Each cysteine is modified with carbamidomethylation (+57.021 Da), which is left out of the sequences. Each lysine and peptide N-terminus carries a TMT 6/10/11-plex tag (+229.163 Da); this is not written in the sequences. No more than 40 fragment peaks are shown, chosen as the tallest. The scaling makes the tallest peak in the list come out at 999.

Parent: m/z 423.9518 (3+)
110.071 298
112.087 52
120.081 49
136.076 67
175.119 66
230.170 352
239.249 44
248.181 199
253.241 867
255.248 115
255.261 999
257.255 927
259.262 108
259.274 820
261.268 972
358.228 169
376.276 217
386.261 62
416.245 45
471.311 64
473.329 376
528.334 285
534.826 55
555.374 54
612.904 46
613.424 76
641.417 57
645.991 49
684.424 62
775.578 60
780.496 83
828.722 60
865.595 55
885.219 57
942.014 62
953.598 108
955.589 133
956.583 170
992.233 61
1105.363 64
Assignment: QLGLRPK 90%
Mods: only the fixed ones
Theoretical neutral mass: 1268.8334 Da
Error: +0.1 ppm
Matched intensity: 20%
Cleavages seen: 6 of 6
Source protein: Carboxypeptidase Q (MGAL_10B078938, A0A8B6G952)
Residues: 317-323
Species: Mytilus galloprovincialis
Neutral mass: 1268.834 Da
Ions assigned: 473.329 -> y2 | 230.170 -> whole tag | 528.334 -> b3 | 376.276 -> y1 | 358.228 -> b1 | 780.496 -> b5-NH3 | 613.424 -> a4 | 471.311 -> b2 | 641.417 -> b4 | 112.087 -> Imm-R-NH3

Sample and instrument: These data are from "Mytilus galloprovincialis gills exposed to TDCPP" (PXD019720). organism=Mytilus galloprovincialis. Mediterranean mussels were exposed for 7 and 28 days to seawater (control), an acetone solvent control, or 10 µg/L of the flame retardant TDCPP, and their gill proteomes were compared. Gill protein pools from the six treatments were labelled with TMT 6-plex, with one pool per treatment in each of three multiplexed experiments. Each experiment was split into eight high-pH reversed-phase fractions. The protein sample was treated with trypsin for digestion. The instrument was LTQ Orbitrap Elite.